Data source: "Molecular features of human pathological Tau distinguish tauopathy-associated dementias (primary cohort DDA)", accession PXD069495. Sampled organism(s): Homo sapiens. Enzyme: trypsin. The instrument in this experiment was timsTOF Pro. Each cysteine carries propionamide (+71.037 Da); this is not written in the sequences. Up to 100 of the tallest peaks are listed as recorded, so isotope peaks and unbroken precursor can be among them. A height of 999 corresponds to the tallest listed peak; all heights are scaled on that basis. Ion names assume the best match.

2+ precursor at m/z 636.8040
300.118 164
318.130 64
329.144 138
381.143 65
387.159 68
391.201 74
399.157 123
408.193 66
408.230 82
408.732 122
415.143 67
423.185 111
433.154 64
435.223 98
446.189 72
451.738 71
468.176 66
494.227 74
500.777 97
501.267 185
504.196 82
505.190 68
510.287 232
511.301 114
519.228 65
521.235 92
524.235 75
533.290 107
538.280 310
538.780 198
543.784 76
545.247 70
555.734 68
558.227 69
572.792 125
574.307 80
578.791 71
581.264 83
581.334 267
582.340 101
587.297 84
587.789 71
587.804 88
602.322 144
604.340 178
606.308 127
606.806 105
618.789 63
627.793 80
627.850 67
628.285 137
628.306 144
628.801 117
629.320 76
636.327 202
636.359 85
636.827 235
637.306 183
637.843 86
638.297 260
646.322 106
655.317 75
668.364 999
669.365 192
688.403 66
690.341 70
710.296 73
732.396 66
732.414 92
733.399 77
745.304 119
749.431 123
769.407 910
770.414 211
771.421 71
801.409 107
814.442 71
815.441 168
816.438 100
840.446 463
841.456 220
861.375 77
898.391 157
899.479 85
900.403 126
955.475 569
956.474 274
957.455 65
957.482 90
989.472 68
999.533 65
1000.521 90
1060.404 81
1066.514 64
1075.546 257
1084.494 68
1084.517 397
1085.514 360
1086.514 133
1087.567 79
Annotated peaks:
510.287,y4
581.334,y5 +A
668.364,y6 +S
769.407,y7 +T
840.446,y8 +A
955.475,y9 +D
1084.517,y10 +E
318.130,b3 +STE
433.154,b4 +D
504.196,b5 +A
1066.514,y10-H2O
300.118,b3-H2O
415.143,b4-H2O
745.304,b8-H2O
627.793,prec-H2O²⁺
628.285,prec-NH3²⁺
423.185,int. TSAY
435.223,int. SAYI
582.340,y5+i
669.365,y6+i
770.414,y7+i
771.421,y7+2i
841.456,y8+i
956.474,y9+i
957.482,y9+2i
1085.514,y10+i
1086.514,y10+2i
Proposed peptide: STEDATSAYISK
Probability correct: 99%
Error: +4.2 ppm
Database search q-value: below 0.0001
Neutral mass: 1271.593 Da
Termini: one end was not made by the enzyme